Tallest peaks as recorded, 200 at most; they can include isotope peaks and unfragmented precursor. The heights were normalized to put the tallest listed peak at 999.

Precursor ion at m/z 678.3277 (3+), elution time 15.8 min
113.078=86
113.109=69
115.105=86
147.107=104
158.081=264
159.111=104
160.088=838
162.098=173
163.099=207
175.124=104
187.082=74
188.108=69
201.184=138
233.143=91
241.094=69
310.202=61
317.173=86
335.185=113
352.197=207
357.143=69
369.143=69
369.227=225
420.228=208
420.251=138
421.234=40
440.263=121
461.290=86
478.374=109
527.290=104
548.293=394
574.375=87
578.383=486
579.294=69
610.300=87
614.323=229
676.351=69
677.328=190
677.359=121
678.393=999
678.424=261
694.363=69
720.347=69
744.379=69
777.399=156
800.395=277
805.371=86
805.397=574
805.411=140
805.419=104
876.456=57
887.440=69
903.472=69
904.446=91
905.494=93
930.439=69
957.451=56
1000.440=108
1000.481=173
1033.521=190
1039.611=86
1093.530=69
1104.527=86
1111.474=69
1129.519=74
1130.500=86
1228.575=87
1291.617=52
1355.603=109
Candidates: {"(+304.21)-DQEQVEAEGESSAPPR": "99%"}
Elemental formula: C76[13C]7H133N24[15N]O34; Mass error: -1.9 ppm; Matched intensity: 30%; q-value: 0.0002; Precursor neutral mass: 2031.961 Da
Explained peaks:
  369.227 y(3)
  440.263 y(4)
  527.290 y(5)
  614.323 y(6)
  800.395 y(8)
  1000.481 y(10)
  1129.519 y(11)
  1228.575 y(12)
  548.293 b(2)
  805.397 b(4)
  1033.521 b(6)
  1104.527 b(7)
  352.197 y(3)-NH3
  887.440 b(5)-NH3
  777.399 a(4)
  113.109 tag reporter
  115.105 tag reporter

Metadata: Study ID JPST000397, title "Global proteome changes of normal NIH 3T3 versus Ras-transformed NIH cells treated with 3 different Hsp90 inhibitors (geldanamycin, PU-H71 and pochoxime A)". Organism(s): Mus musculus. Sample conditions: material: cultured fibroblast cells; time: 24 h treatment; medium: DMEM with 10% fetal bovine serum; mixed in run: normal NIH-3T3 and Ras-transformed NIH-3T3 cells treated with vehicle (DMSO), geldanamycin, PU-H71 or pochoxime A. Digest: trypsin. Instrument for these spectra: TripleTOF 5600.